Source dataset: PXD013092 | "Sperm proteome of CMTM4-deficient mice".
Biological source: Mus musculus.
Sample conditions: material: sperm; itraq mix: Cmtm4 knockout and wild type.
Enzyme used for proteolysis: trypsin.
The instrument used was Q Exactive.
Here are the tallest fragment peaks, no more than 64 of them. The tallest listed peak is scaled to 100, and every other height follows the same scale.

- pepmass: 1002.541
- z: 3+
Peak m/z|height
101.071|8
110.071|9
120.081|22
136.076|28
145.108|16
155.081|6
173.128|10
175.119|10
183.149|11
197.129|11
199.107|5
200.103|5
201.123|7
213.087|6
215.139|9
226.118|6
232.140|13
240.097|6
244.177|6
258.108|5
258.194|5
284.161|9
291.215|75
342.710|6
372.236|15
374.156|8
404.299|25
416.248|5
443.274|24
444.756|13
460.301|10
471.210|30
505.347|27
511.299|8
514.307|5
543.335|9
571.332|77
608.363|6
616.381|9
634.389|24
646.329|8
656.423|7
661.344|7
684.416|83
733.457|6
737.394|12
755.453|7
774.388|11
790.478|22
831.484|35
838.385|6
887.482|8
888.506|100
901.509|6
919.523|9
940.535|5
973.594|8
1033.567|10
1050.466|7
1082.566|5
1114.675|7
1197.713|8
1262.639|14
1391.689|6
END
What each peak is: [(291.22, "y1 +K[+144.1021]"), (404.30, "y2 +I"), (505.35, "y3 +T"), (634.39, "y4 +E"), (733.46, "y5 +V"), (790.48, "y6 +G"), (919.52, "y7 +E"), (1033.57, "y8 +N"), (1262.64, "y11 +GGN[+0.9840]"), (1391.69, "y12 +E"), (244.18, "b1 +[+144.1021]-V"), (372.24, "b2 +Q"), (443.27, "b3 +A"), (571.33, "b4 +Q"), (684.42, "b5 +L"), (831.48, "b6 +F"), (888.51, "b7 +G"), (1114.68, "b9 +IL"), (616.38, "y4-H2O"), (901.51, "y7-H2O"), (1197.71, "b10-H2O"), (543.34, "a4"), (656.42, "a5"), (173.13, "int TV-CO"), (197.13, "int LT-H2O"), (200.10, "int QA"), (201.12, "int TV"), (215.14, "int LT"), (240.10, "int QE-H2O"), (258.11, "int QE"), (101.07, "imm. Q"), (120.08, "imm. F"), (145.11, "whole tag")]
Top hit: [+144.1021]-VQAQLFGILTVTAQEGGN[+0.9840]NEGVETIK[+144.1021] (probable); [+144.1021]-VQAQLFGILTVTAQEGGNN[+0.9840]EGVETIK[+144.1021] (unlikely)
Same sequence; the site is what is uncertain.
PTMs: an iTRAQ 4-plex tag on the N-terminus, deamidation on N18 and an iTRAQ 4-plex tag on K26; Chemical formula: C126[13C]6H217N33[15N]2O44; Explained intensity: 71%; Bond coverage: 18 of 25; Protein match: Mitochondria-eating protein (Spata18, Q0P557); Taxon: Mus musculus; Order taken from the database: T10-Q14, G16-N18